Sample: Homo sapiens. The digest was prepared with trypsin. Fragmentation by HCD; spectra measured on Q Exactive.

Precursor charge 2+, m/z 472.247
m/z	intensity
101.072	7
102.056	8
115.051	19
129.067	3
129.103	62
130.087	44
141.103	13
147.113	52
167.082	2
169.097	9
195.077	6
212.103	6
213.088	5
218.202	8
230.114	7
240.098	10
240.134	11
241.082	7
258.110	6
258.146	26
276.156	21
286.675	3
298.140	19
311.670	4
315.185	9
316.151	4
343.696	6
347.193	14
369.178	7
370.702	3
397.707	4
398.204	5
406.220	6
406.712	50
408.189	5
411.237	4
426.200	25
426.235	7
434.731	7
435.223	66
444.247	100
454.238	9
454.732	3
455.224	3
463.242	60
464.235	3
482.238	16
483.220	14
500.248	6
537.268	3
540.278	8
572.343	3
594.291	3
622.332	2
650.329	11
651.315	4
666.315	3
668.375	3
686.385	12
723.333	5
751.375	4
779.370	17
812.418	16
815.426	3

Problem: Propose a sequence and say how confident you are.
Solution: QEK[GG]PAEK 99%

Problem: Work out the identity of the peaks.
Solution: y1 +K at 147.11; y2 +E at 276.16; y3 +A at 347.19; y4 +P at 444.25; y5 +K[GG] at 686.39; y5++ at 343.70; y6 +E at 815.43; b2 +QE at 258.11; b3 +K[GG] at 500.25; y1-H2O at 129.10; y1-NH3 at 130.09; y2-H2O at 258.15; y4-H2O at 426.24; y5-H2O at 668.38; b2-H2O at 240.10; b2-NH3 at 241.08; b3-H2O at 482.24; b3-NH3 at 483.22; b5-H2O at 650.33; b5-NH3 at 651.32; b6-H2O at 779.37; a1 at 101.07; a2 at 230.11; precursor-H2O++ at 463.24; PA-CO internal at 141.10; PA internal at 169.10; PAE internal at 298.14; K[GG]PA internal at 411.24; EK[GG]PA internal at 540.28; imm. E at 102.06

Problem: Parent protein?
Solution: UV excision repair protein RAD23 homolog B (RAD23B, P54727), residues 145 to 151.

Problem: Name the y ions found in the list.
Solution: y1, y2, y3, y4, y5 and y6.

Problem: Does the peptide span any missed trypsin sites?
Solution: None were missed.